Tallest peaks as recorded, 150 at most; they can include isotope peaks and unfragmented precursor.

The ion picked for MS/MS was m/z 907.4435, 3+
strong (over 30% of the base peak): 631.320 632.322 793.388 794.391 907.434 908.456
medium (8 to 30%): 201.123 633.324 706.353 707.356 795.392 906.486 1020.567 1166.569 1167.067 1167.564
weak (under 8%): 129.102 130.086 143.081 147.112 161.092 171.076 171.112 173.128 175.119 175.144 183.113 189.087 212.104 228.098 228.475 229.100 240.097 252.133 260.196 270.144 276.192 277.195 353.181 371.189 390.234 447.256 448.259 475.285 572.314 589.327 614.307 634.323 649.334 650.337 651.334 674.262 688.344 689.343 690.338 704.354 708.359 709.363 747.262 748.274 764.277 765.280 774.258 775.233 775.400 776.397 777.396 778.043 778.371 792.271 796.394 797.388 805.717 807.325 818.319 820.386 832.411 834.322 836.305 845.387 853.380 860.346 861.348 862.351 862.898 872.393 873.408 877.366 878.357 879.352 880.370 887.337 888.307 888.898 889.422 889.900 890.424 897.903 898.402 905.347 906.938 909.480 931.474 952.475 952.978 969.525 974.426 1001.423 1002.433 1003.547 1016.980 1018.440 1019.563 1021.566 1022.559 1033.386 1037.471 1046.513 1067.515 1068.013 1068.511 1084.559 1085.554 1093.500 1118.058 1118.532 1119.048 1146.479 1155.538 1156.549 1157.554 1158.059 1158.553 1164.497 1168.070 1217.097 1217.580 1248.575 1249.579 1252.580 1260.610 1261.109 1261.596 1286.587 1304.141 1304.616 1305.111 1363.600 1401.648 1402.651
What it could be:
1. ISSTPTTETIRGIDSDDVQDNSQLK: secure
PTMs: none
Chemical formula: C111H186N32O47
Precursor mass error: -2.3 ppm
Backbone bonds with an ion: 18 of 24
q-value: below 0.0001
Taxon: Homo sapiens
Order taken from the database: T9-I13, S15-D16, S22-Q23
Peaks accounted for:
mz,ion
1167.067,y21++ iso1
1166.569,y21++
1167.564,y21++ iso2
201.123,b2+
572.314,y5-NH3+
173.128,a2+
688.344,b7+
1261.109,y23++ iso1
1304.141,y24++
1158.059,y21-H2O++ iso1
1260.610,y23++
589.327,y5+
270.144,b3-H2O+
1248.575,y11+
1118.058,y20++
1067.515,y19++
1158.553,y21-H2O++ iso2
371.189,b4-H2O+
1157.554,y21-H2O++
931.474,y8+
832.411,y7+
1068.013,y19++ iso1
1068.511,y19++ iso2
260.196,y2+
183.113,b2-H2O+
952.475,y17++
1046.513,y9+
129.102,y1-H2O+
952.978,y17++ iso1
1168.070,y21++ iso3
1249.579,y11+ iso1
704.354,y6+
1016.980,y18++
1217.097,y22++
475.285,y4+
1363.600,y12+
147.112,y1+
130.086,y1-NH3+
614.307,b12-NH3++

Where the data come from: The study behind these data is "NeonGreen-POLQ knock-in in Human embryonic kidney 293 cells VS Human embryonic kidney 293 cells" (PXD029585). Sampled organism(s): Homo sapiens. Sample conditions: strain: HEK-293T; material: nuclear extract; extract: mNeonGreen-Trap immunoprecipitation. The peptides come from proteins digested with trypsin. Instrument used: Orbitrap Exploris 480. Fragmentation used: HCD.